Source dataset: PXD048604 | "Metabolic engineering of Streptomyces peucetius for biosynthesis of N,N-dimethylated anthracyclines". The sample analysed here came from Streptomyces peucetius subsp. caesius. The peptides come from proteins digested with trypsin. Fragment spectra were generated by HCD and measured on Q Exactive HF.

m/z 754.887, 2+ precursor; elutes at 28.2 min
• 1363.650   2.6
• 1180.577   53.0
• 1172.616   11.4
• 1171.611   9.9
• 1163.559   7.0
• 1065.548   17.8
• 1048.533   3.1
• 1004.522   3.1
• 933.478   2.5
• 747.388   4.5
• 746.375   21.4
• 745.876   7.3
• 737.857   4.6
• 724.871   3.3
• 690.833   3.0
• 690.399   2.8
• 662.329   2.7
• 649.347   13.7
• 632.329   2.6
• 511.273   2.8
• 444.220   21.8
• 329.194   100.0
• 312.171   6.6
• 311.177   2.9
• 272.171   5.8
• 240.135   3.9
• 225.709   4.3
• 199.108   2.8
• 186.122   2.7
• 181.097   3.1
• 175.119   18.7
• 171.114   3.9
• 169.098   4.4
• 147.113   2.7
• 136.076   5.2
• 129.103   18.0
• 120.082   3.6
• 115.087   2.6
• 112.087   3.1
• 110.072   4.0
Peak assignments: 175.119 = y1 +R, 272.171 = y2 +P, 329.194 = y3 +G, 444.220 = y4 +D, 662.329 = y11²⁺, 690.833 = y12²⁺ +G, 186.122 = b2 +KG, 1065.548 = b9, 1180.577 = b10 +D, 312.171 = y3-NH3, 1363.650 = y12-NH3, 169.098 = b2-NH3, 1048.533 = b9-NH3, 1163.559 = b10-NH3, 745.876 = p-H2O²⁺, 746.375 = p-NH3²⁺, 112.087 = imm R-NH3, 120.082 = imm F, 136.076 = imm Y
Best match: KGYGQFIRDDGPR
P(correct): 0.99
Modifications: none
Share of listed intensity explained: 73%
Bond coverage: 6 of 12
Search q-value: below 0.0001
Protein match: Phospho-N-acetylmuramoyl-pentapeptide-transferase (mraY, A0ABY6I3R7)
Protein positions: 29-41
Protein's organism: Streptomyces peucetius
Measured neutral mass: 1507.759 Da